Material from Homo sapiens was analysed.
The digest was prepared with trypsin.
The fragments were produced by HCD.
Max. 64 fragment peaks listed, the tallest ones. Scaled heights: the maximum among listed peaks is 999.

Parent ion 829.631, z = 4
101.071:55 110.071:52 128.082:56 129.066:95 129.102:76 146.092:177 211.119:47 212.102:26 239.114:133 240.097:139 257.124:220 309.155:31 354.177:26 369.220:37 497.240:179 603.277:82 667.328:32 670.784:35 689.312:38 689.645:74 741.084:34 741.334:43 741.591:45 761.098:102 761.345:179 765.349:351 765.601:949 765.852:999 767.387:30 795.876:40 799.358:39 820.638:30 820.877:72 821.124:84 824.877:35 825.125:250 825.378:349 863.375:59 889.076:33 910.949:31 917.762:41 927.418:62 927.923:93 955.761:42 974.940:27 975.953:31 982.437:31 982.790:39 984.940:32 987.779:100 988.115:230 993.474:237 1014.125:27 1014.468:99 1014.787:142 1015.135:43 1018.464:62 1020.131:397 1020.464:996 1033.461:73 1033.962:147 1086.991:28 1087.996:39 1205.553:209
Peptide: QQPPNSFSQQHSETQGAEKPDPESSHSPPR with an M+1 precursor - 70% / QQPPN(deam)SFSQQHSETQGAEKPDPESSHSPPR - 5% / QQPPNSFSQQ(deam)HSETQGAEKPDPESSHSPPR - 5% / another sequence or form - 20%
Protein: Ubiquinone biosynthesis protein COQ9, mitochondrial (COQ9, O75208); Precursor neutral mass: 3314.495 Da (M+1 peak)
What each peak is for the leading candidate: 101.071 is a1; 110.071 is immonium H; 239.114 is b2-H2O; 240.097 is b2-NH3; 257.124 is b2; 309.155 is int(PPN); 354.177 is b3; 369.220 is y3; 497.240 is y9++; 603.277 is y11++; 667.328 is y12++; 741.084 is y27++++; 741.334 is y27++++ iso1; 741.591 is y27++++ iso2; 765.349 is y28++++; 765.601 is y28++++ iso1; 765.852 is y28++++ iso2; 767.387 is y7; 795.876 is y15++; 799.358 is b7; 824.877 is precursor-H2O++++; 825.125 is precursor-NH3++++; 825.378 is precursor-NH3++++ iso1; 974.940 is y18++; 982.437 is b18-H2O++; 987.779 is y27+++; 988.115 is y27+++ iso1; 993.474 is y9; 1014.468 is b9; 1018.464 is y19++; 1020.131 is y28+++; 1020.464 is y28+++ iso1; 1086.991 is y20++; 1205.553 is y11